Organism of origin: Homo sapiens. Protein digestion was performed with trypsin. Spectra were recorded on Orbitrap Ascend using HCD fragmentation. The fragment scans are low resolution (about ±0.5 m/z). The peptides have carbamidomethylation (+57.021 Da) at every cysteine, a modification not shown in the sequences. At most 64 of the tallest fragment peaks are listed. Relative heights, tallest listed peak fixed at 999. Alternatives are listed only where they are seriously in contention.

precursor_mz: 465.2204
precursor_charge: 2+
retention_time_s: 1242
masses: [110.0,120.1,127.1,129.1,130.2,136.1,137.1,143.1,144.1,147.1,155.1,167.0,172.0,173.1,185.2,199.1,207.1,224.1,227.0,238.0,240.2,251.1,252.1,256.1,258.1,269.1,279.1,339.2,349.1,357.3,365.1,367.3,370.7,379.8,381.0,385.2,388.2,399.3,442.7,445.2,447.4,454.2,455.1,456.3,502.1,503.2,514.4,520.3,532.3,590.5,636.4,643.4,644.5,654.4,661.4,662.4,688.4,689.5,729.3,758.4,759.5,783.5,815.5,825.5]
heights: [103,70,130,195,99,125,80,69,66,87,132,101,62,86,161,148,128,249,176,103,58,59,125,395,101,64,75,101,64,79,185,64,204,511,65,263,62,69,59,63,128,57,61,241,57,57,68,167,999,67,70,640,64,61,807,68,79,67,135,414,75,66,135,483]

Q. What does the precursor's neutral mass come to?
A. Taking the proton mass 1.00728 off the m/z and then multiplying by 2 gives 928.426 Da.

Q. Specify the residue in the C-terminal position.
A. R, arginine.

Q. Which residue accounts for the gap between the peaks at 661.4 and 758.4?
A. Gap 97.0: proline (P), residue mass 97.1.

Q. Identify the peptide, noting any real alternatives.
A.
1) NGPEFEAR(+10), secure, 99%

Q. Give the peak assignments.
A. y1 at 185.2 | y2 at 256.1 | y3 at 385.2 | y4 at 532.3 | y5 at 661.4 | y6 at 758.4 | y6++ at 379.8 | y7 at 815.5 | b2 at 172.0 | b3 at 269.1 | y3-H2O at 367.3 | y4-H2O at 514.4 | b2-NH3 at 155.1 | b3-H2O at 251.1 | b3-NH3 at 252.1 | p-H2O++ at 456.3 | imm F at 120.1 | y5 13C at 662.4 | y6 13C at 759.5

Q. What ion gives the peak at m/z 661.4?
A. m/z 661.4 = y5; the last 5 residues (EFEAR), charge 1+.

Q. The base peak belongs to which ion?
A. m/z 532.3 represents y4, namely the last 4 residues (FEAR), charge 1+.

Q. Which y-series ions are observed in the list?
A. y1, y2, y3, y4, y5, y6 and y7.